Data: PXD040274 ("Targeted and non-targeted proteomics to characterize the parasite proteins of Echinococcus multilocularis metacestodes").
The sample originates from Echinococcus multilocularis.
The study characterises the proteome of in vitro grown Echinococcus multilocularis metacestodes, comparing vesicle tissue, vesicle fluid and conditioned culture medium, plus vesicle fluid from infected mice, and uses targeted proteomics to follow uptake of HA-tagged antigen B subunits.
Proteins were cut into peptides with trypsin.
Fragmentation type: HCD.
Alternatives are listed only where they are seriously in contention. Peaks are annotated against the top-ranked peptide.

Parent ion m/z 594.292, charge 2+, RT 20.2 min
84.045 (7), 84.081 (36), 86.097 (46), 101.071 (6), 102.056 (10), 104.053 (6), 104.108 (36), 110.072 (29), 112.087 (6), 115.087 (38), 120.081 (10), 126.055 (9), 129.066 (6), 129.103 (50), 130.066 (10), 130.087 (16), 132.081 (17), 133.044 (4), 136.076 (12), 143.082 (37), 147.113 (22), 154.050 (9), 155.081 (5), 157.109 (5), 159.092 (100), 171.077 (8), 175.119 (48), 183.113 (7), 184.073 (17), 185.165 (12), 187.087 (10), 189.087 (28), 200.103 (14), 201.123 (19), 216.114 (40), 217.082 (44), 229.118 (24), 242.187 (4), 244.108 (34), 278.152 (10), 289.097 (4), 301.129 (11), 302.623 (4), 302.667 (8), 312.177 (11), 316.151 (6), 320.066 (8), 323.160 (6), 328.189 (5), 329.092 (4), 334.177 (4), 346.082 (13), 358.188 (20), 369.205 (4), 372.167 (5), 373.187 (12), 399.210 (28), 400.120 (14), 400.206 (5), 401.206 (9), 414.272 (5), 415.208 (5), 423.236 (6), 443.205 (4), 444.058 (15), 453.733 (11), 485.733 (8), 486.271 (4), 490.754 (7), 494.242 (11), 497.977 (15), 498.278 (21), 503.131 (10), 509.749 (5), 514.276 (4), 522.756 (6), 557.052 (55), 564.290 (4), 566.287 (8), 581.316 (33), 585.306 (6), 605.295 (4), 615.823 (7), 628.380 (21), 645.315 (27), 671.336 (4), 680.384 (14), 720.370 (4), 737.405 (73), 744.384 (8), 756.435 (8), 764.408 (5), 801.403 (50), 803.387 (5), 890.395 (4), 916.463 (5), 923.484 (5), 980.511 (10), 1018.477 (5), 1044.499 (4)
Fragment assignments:
m/z 175.119: y1
m/z 312.177: y2
m/z 399.210: y3
m/z 498.278: y4
m/z 645.315: y5
m/z 323.160: y5^2+
m/z 744.384: y6
m/z 801.403: y7
m/z 401.206: y7^2+
m/z 494.242: y8^2+
m/z 1044.499: y9
m/z 522.756: y9^2+
m/z 143.082: b2
m/z 200.103: b3
m/z 443.205: b5
m/z 157.109: y1-H2O
m/z 581.316: y5-CH4SO
m/z 680.384: y6-CH4SO
m/z 737.405: y7-CH4SO
m/z 369.205: y7-CH4SO^2+
m/z 923.484: y8-CH4SO
m/z 485.733: y8-NH3^2+
m/z 980.511: y9-CH4SO
m/z 490.754: y9-CH4SO^2+
m/z 115.087: a2
m/z 415.208: a5
m/z 301.129: internal GWG
m/z 372.167: internal AGWG
m/z 104.053: M immonium
m/z 110.072: H immonium
m/z 112.087: R-NH3 immonium
m/z 159.092: W immonium
Sequences that fit:
1. AAGWGVM[+15.9949]VSHR isolated at M+1	0.90
Formula: C51H79N17O14S
Theoretical neutral mass: 1185.5713 Da
Observed mass: 1186.569 Da (M+1 peak)
Order taken from the database: none